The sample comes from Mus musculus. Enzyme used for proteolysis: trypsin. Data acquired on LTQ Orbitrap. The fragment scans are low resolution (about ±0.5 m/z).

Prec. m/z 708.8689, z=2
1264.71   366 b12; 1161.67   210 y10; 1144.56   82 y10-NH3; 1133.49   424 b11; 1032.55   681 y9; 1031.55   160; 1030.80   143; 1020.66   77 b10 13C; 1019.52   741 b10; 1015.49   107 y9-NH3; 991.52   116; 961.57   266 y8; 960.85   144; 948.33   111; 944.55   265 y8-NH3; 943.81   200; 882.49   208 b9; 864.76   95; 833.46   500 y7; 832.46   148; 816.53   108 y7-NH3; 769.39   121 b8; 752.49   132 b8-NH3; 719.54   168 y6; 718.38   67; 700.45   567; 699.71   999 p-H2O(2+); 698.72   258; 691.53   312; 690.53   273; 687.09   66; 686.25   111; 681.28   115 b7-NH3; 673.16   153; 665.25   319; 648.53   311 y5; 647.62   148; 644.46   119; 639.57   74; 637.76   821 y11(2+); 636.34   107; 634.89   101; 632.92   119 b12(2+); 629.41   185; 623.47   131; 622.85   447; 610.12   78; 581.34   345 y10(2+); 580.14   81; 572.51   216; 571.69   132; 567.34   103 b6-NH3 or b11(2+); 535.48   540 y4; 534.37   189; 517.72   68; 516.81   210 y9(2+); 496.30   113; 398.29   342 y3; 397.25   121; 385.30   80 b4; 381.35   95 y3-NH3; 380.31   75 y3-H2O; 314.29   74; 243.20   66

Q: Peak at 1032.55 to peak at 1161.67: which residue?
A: The gap amounts to 129.12; the matching residue is glutamate (E) at residue mass 129.04.

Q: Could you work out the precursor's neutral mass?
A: It is 1415.723 Da, since (m/z − 1.00728) × 2 gives that value.

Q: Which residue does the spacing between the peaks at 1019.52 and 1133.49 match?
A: It works out to 113.97, which fits asparagine (N) (residue mass 114.04).

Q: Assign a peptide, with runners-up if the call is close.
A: AALEAQNALHNMK[Label:13C(6)]
Probability correct: 99%

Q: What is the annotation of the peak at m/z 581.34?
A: The ion y10(2+) accounts for m/z 581.34: the last 10 residues (EAQNALHNMK), charge 2+.

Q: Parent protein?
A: CUGBP Elav-like family member 1 (Celf1, P28659), residues 71 to 83.